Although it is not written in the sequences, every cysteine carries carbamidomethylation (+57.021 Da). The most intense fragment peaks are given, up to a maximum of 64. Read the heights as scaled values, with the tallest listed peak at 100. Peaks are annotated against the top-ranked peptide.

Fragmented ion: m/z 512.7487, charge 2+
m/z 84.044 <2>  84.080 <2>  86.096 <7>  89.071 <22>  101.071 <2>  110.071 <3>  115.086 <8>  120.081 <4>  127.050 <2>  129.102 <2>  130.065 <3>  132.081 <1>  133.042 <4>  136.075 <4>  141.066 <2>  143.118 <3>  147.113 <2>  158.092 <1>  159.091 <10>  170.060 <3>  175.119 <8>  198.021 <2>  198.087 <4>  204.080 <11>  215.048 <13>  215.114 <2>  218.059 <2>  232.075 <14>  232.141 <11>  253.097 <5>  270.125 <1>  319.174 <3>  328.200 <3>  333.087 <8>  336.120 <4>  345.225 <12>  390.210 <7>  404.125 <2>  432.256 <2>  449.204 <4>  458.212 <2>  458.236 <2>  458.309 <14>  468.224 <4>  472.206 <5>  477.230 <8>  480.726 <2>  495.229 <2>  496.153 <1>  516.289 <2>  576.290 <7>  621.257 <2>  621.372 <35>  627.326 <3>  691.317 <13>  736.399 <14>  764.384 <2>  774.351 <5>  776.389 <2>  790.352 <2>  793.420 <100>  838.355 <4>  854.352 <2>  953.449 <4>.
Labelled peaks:
* 175.12 = y1
* 232.14 = y2
* 345.23 = y3
* 458.31 = y4
* 621.37 = y5
* 736.40 = y6
* 793.42 = y7
* 953.45 = y8
* 477.23 = y8 2+
* 232.08 = b2
* 404.13 = b4
* 158.09 = y1-NH3
* 215.11 = y2-NH3
* 328.20 = y3-NH3
* 776.39 = y7-NH3
* 468.22 = y8-H2O 2+
* 204.08 = a2
* 218.06 = internal CG
* 333.09 = internal CGD
* 336.12 = internal GDY
* 449.20 = internal GDYL
* 496.15 = internal CGDY
* 86.10 = imm L/I
* 133.04 = imm C(cam)
* 136.08 = imm Y
Match: ACGDYLLGR (99%)
Formula: C43H69N13O14S
Calculated monoisotopic mass: 1023.4808 Da
Error: +2.0 ppm
Share of listed intensity explained: 63%
Bond coverage: 8 of 8
Protein: C3H1-type domain-containing protein (TGME49_306400, S8G6X4)
Location: 1194-1202
Precursor neutral mass: 1023.483 Da
Order not shown by the fragments: none
Likely interfering peptide: WM(+15.99)DWASGR (2+, m/z 512.72): y3 319.17, y4 390.21, y5 576.29, y6 691.32, y7 838.36

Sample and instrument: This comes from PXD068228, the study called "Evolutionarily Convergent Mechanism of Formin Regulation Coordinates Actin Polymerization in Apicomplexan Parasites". Species sampled: Toxoplasma gondii ME49. Proteolytic enzyme: trypsin. The measurements were made on Orbitrap Eclipse.